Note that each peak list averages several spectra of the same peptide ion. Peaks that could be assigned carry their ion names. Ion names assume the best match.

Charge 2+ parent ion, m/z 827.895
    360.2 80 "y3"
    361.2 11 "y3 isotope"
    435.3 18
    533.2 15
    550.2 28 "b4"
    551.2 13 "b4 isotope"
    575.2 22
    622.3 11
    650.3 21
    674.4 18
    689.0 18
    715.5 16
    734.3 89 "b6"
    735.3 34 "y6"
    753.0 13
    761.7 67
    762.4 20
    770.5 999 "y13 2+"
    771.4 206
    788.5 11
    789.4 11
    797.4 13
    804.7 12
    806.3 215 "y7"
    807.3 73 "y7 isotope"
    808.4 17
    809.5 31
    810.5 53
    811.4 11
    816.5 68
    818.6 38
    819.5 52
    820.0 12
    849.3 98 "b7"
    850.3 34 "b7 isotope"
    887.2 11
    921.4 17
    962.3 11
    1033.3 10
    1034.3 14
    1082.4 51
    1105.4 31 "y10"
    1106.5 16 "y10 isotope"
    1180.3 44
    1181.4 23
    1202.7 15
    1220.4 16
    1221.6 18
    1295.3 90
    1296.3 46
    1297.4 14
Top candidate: DYRDAIDALFDANR
Posterior probability: 99%
Other possibilities: none in contention
Formula: C71H107N21O25
Calculated monoisotopic mass: 1653.7747 Da
Share of listed intensity explained: 60%
Taxon: Escherichia coli
Order not fixed by the main ion series: Y2-D4, A5-I6, L9-D11, A12-R14

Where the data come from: The sample under study is from Escherichia coli. MS2 fragmentation method: CID. Fragment masses are of low resolution, good to about 0.5 m/z.